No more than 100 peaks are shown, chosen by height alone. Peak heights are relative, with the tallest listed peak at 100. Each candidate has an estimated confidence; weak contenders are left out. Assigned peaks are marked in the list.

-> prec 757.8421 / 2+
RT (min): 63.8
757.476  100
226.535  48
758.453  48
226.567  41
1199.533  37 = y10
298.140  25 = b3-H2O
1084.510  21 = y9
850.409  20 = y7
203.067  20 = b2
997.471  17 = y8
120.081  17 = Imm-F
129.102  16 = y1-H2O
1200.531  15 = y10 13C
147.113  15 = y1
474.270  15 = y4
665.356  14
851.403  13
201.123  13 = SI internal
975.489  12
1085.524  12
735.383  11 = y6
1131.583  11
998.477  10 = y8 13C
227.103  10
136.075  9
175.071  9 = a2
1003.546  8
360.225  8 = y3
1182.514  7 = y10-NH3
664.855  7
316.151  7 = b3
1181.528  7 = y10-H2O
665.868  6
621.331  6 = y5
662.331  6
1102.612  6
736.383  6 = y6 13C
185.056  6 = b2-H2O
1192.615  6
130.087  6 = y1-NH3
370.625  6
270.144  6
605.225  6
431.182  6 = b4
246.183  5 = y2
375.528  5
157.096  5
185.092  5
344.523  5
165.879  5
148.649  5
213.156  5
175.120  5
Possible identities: {"DSIDSFDNFNNVK": 0.99}
Modified residues: none
Calculated monoisotopic mass: 1513.6685 Da
Precursor error: +0.8 ppm
Matched intensity: 44%
Cleavages seen: 11 of 12
Observed mass: 1513.670 Da
Residues the ladder does not order: D1-S2

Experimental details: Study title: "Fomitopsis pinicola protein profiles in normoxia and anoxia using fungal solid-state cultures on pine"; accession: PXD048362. Sample from Fomitopsis pinicola. The digest was prepared with trypsin. Mass spectrometer: Orbitrap Exploris 480.